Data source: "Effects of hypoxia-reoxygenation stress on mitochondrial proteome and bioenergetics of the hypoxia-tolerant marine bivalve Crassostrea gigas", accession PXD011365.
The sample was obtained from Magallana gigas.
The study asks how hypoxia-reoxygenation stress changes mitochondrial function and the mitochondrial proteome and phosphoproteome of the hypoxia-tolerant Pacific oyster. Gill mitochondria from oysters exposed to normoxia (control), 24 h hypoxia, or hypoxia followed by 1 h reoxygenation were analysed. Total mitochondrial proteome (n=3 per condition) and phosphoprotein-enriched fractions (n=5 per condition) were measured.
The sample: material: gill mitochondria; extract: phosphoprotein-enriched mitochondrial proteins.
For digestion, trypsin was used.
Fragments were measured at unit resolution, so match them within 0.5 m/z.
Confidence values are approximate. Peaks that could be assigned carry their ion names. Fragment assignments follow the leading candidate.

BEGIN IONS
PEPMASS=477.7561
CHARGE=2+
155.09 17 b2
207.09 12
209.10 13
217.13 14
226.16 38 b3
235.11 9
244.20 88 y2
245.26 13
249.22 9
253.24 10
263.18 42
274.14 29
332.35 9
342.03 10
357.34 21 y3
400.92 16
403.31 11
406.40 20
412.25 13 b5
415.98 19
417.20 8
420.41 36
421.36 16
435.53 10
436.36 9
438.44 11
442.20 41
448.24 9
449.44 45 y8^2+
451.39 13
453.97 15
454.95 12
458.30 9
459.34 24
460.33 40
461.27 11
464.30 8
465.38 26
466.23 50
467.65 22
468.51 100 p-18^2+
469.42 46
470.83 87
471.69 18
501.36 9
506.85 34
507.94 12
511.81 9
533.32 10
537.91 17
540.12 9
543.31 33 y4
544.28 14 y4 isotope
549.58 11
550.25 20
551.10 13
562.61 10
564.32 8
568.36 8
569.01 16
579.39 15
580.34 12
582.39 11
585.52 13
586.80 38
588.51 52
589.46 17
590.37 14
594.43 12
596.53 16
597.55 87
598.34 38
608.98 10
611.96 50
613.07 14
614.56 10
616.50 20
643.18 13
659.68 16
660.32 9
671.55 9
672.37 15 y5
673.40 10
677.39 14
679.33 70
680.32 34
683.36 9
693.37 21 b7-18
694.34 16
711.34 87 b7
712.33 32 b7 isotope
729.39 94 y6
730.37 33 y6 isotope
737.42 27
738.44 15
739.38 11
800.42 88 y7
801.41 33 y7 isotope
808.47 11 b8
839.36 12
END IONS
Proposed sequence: GPAGEWLPK [high, 99%]
Precursor error: +0.6 ppm
Share of listed intensity explained: 32%
Bonds covered: 8 of 8
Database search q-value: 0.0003
Order not fixed by the main ion series: none